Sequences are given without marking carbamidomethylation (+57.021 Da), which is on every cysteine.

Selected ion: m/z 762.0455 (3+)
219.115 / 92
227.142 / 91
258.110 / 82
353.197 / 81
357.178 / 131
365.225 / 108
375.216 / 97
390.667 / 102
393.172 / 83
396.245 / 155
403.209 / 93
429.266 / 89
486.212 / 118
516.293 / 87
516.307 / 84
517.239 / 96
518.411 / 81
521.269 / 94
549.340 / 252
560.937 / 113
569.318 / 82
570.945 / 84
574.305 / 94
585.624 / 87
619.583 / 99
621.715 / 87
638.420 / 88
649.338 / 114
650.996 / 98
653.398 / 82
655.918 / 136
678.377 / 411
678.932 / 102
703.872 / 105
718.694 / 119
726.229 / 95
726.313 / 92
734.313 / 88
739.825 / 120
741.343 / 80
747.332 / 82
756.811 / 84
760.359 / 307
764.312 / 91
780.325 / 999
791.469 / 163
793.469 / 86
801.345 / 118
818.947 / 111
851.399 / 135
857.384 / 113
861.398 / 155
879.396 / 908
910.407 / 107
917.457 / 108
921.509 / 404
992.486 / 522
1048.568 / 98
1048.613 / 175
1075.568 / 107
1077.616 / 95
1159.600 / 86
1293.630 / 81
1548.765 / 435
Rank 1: LHDANGDGVLDEQELEALFAK
ID confidence: 0.90
Molecular formula: C99H154N26O36 | Monoisotopic mass: 2283.1019 Da | Precursor mass error: +5.6 ppm | Explained intensity: 41% | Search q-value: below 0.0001 | Observed mass: 2283.115 Da | Order not fixed by the main ion series: L1-A4, N5-G8, D11-E12, Q13-E14, A17-L18, F19-K21
Annotated peaks: b4^2+ 219.115; y3 365.225; b8^2+ 390.667; y5 549.340; y6 678.377; b14^2+ 747.332; b8 780.325; y7 791.469; a9 851.399; b9-H2O 861.398; b9 879.396; b10 992.486; y9 1048.568; y10-H2O 1159.600

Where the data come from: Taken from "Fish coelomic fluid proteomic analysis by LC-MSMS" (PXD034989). The protease here was trypsin. Source instrument: timsTOF Pro.